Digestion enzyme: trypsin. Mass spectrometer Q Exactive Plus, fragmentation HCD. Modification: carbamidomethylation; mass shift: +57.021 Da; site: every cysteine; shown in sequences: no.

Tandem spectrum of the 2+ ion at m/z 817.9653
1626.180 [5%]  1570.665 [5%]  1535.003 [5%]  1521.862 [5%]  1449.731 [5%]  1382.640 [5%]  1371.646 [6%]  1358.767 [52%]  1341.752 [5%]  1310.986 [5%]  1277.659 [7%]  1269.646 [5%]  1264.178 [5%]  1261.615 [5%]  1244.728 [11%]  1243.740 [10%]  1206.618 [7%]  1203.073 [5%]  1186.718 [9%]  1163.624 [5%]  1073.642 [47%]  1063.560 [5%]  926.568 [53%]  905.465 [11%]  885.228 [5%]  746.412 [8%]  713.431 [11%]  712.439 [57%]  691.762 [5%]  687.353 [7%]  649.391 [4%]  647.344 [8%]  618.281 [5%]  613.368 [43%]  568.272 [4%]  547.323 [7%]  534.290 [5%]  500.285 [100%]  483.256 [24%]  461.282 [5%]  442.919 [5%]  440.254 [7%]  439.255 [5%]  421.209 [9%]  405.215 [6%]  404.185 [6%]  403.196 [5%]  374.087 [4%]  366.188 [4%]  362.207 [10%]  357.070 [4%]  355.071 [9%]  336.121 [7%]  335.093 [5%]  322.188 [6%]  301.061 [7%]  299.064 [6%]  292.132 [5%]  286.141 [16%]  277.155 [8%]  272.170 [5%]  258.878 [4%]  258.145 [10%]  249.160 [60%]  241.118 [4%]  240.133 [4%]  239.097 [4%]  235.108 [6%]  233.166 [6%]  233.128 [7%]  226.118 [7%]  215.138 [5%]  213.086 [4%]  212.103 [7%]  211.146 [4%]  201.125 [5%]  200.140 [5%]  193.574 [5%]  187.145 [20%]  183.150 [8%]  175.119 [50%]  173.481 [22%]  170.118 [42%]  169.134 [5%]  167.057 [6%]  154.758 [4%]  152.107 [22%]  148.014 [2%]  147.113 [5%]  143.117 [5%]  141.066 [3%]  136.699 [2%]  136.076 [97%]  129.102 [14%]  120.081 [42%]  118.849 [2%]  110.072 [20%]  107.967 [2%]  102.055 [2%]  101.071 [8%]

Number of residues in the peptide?
13 amino acid residues.

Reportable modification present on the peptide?
Yes, record hydroxyisobutyrylation on K7.

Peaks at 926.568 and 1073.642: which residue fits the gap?
It works out to 147.074, which fits phenylalanine (F) (residue mass 147.068).

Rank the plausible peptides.
LYDGLFK[hydroxyisobutyryl]VIPLDR, 0.90

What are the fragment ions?
120.081 imm F | 136.076 imm Y | 175.119 y1+ | 183.150 IP-CO internal | 211.146 IP internal | 249.160 a2+ | 277.155 b2+ | 286.141 DGL internal | 336.121 YDG internal | 362.207 FK[hydroxyisobutyryl] internal | 439.255 IPLD internal | 483.256 y4-NH3+ | 500.285 y4+ | 613.368 y5+ | 712.439 y6+ | 926.568 y7+ | 1073.642 y8+ | 1186.718 y9+ | 1243.740 y10+ | 1341.752 y11-NH3+ | 1358.767 y11+

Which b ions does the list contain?
b2.

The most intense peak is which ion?
The ion y4+ gives the peak at m/z 500.285; it corresponds to the last 4 residues (PLDR), charge 1+.

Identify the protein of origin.
DNA damage-binding protein 1 (Ddb1, Q3U1J4), residues 135 to 147.

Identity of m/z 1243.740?
The ion observed at m/z 1243.740 is y10+. It represents the last 10 residues (GLFKVIPLDR), charge 1+.